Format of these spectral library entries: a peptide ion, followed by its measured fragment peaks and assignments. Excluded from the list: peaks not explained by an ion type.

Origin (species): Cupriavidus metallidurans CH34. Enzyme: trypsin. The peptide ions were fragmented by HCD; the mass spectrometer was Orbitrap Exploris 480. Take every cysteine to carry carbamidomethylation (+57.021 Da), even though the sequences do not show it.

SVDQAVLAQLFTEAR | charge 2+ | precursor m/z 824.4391
(159.11 34) a2;(175.12 11) y1;(187.11 22) b2;
(200.10 7) internal QA;(244.09 30) internal DQ;(246.16 19) y2;
(299.17 4) internal QAV;(302.13 11) b3;(313.19 4) internal LAQ;
(315.13 28) internal DQA;(375.20 5) y3;(412.19 5) b4-H2O;
(414.20 9) internal VDQA;(430.19 7) b4;(473.24 4) a5;
(476.25 8) y4;(483.22 19) b5-H2O;(501.23 16) b5;
(582.29 6) b6-H2O;(600.30 5) b6;(623.31 18) y5;
(736.40 16) y6;(847.43 5) y7-NH3;(864.46 31) y7;
(935.49 67) y8;(1048.58 100) y9;(1147.65 53) y10;
(1218.68 31) y11;(1346.75 3) y12;(1461.77 9) y13
Estimated confidence: 0.99

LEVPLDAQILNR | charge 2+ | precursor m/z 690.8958
(169.13 2) internal VP-CO;(175.12 7) y1;(183.15 30) internal PL-CO;
(197.13 3) internal VP;(200.10 1) internal AQ;(201.12 1) internal EV-CO;
(211.14 11) internal PL;(215.14 43) a2;(229.12 2) internal EV;
(243.13 99) b2;(272.13 2) y2-NH3;(289.16 4) y2;
(315.13 2) internal DAQ;(326.17 15) internal EVP;(342.20 4) b3;
(397.21 4) internal PLDA;(402.25 8) y3;(428.21 2) internal LDAQ;
(511.79 2) y9-NH3++;(515.33 8) y4;(520.30 27) y9++;
(525.27 6) internal PLDAQ;(569.83 2) y10++;(626.37 2) y5-NH3;
(638.35 4) internal PLDAQI;(643.39 10) y5;(714.42 33) y6;
(812.43 3) y7-NH3;(829.45 47) y7;(925.51 1) y8-NH3;
(942.54 26) y8;(1022.57 4) y9-NH3;(1039.59 100) y9;
(1138.65 9) y10;(1267.71 1) y11
Estimated confidence: 0.99

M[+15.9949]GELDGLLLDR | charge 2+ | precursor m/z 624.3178
(141.07 19) b2-CH4SO;(175.12 81) y1;(205.06 81) b2;
(270.11 90) b3-CH4SO;(290.15 19) y2;(403.23 17) y3;
(516.31 33) y4;(686.42 100) y6;(801.45 87) y7;
(914.53 76) y8;(1100.60 24) y10
Estimated confidence: 0.99

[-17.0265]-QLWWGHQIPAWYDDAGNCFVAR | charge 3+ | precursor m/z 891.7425
(211.14 9) internal IP;(246.16 34) y2;(258.12 7) internal AW;
(323.15 16) internal GHQ;(345.22 14) y3;(355.18 21) internal PAW;
(394.13 11) internal YDD;(411.21 8) b3;(436.23 9) internal GHQI;
(492.29 18) y4;(509.22 11) internal WGHQ;(633.26 9) internal PAWYD;
(652.32 19) y5;(748.29 8) internal PAWYDD;(766.37 10) y6;
(791.37 31) b6;(823.39 90) y7;(894.42 53) y8;
(919.42 100) b7;(1004.51 15) a8;(1009.45 39) y9;
(1032.50 98) b8;(1107.46 10) y10-NH3;(1124.48 78) y10;
(1200.60 46) b10;(1287.53 45) y11;(1473.62 8) y12
Estimated confidence: 0.99